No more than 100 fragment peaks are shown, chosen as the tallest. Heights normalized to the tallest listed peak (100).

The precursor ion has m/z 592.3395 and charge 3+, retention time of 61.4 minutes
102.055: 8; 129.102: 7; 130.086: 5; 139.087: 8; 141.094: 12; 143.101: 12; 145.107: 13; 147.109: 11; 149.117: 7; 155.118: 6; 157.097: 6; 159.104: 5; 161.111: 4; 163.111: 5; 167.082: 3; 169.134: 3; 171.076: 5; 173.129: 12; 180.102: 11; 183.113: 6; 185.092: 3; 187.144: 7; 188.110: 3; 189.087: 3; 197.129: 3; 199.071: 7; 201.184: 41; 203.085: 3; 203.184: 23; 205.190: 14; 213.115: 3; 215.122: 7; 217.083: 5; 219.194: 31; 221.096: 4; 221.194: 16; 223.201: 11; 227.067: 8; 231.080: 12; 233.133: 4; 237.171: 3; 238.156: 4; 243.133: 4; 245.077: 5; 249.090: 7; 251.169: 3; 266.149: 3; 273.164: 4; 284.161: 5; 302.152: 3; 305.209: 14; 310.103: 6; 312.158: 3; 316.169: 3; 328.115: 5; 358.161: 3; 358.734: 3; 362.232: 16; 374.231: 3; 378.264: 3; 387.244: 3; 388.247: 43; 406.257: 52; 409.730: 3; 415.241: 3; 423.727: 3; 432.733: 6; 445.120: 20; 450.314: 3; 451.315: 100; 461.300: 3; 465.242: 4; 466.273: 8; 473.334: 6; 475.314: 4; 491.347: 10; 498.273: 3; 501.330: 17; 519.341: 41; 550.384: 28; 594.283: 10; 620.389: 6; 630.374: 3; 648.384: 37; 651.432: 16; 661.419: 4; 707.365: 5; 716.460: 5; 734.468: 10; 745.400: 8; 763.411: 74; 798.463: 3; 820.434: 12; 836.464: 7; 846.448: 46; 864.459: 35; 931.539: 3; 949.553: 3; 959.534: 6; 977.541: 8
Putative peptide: [+304.2054]-TIEDTLM[+15.9949]TVK[+304.2054]
Conf.: high
Other candidates: n/a
PTMs: an iTRAQ 8-plex tag on the N-terminus, oxidation on M7 and an iTRAQ 8-plex tag on K10; Formula: C63[13C]14H135N17[15N]2O25S; Monoisotopic mass: 1774.0008 Da; Precursor error: -2.3 ppm; Share of listed intensity explained: 53%; Backbone bonds with an ion: 9 of 9; Protein: Arfaptin-1 (Arfip1, Q9JHU5); Residues: 242-251; Residues the ladder does not order: none
Peaks accounted for:
102.055 → E immonium
189.087 → int(DT-CO)
199.071 → int(DT-H2O)
217.083 → int(DT)
221.096 → int(M[+15.9949]T-CO)
227.067 → int(ED-H2O)
231.080 → int(M[+15.9949]T-H2O)
243.133 → int(IE)
245.077 → int(ED)
249.090 → int(M[+15.9949]T)
305.209 → cleaved tag
358.161 → int(IED)
378.264 → a1+
406.257 → b1+
451.315 → y1+
491.347 → a2+
501.330 → b2-H2O+
519.341 → b2+
550.384 → y2+
620.389 → a3+
630.374 → b3-H2O+
648.384 → b3+
651.432 → y3+
734.468 → y4-CH4SO+
745.400 → b4-H2O+
763.411 → b4+
798.463 → y4+
836.464 → a5+
846.448 → b5-H2O+
864.459 → b5+
949.553 → a6+
959.534 → b6-H2O+
977.541 → b6+

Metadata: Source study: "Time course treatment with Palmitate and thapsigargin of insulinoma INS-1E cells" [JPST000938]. Sample organism: Rattus rattus. Experimental condition: material: INS-1E insulinoma cells; strain: INS-1E. Protein digestion was performed with trypsin. Acquired on LTQ Orbitrap Velos with HCD.